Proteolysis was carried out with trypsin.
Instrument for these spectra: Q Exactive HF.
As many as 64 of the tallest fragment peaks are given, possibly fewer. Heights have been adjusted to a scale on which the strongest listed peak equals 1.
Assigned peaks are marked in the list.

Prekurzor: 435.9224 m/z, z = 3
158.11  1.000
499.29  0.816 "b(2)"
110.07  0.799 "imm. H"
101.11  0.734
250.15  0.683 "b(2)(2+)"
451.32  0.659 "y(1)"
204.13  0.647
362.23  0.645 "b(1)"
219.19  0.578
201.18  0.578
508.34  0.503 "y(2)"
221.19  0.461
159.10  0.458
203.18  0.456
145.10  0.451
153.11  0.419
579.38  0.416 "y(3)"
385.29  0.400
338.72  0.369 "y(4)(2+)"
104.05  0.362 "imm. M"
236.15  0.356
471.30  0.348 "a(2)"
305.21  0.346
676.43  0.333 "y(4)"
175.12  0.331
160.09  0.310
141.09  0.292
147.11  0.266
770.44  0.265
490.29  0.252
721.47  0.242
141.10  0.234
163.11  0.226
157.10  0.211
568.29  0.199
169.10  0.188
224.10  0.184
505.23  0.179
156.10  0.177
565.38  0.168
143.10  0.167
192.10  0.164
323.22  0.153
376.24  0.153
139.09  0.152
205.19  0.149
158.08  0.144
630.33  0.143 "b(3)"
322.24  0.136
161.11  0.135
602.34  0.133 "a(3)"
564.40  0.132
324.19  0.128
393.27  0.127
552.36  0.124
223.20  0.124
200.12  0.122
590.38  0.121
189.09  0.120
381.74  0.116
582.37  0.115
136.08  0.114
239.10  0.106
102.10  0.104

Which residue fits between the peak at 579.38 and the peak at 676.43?
The gap amounts to 97.05; the matching residue is proline (P) at residue mass 97.05.

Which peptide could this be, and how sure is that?
[iTRAQ8plex]-GHMPAGK[iTRAQ8plex], probability 99%

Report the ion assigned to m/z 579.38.
The ion y(3) gives the peak at m/z 579.38; it corresponds to the last 3 residues (AGK), charge 1+.

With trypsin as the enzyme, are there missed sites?
It has none.